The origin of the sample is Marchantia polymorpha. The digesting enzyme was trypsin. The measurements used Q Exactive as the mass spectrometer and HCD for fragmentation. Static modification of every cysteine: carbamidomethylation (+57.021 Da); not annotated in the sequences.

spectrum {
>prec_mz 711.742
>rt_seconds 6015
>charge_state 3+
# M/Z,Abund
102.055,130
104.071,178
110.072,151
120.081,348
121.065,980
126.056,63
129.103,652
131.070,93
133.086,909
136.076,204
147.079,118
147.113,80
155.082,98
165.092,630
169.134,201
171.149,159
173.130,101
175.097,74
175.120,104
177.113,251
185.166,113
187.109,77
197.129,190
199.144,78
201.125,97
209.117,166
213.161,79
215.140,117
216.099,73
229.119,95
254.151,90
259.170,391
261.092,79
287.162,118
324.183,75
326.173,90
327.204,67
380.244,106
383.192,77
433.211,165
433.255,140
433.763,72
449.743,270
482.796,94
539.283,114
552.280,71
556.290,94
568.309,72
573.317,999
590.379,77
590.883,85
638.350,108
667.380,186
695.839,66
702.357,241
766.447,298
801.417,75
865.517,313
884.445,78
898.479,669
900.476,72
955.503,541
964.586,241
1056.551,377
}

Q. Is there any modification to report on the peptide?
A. No, none to report.

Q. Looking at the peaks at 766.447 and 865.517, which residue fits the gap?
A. The distance between the peaks is 99.070, which fits the residue mass of valine (V), 99.068.

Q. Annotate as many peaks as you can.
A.
y_1: 175.120
y_5: 573.317
y_5(2+): 287.162
y_6: 702.357
y_8: 898.479
y_8(2+): 449.743
y_9: 955.503
y_10: 1056.551
b_2: 199.144
b_8: 766.447
b_9: 865.517
b_10: 964.586
b_10(2+): 482.796
y_5-NH3: 556.290
a_2: 171.149
GPV internal: 254.151
PVE internal: 326.173
GGLV internal: 327.204
GPVE internal: 383.192
PDGGLV internal: 539.283
imm E: 102.055
imm F: 120.081

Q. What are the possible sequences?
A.
  VVKPDGGLVVITGPVEPPGFR | very strong, 99%

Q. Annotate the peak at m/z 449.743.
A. m/z 449.743 is labelled y_8(2+), which refers to the last 8 residues (PVEPPGFR), charge 2+.

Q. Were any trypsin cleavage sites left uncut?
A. No.

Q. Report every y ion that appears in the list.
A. y1, y5, y6, y8, y9 and y10.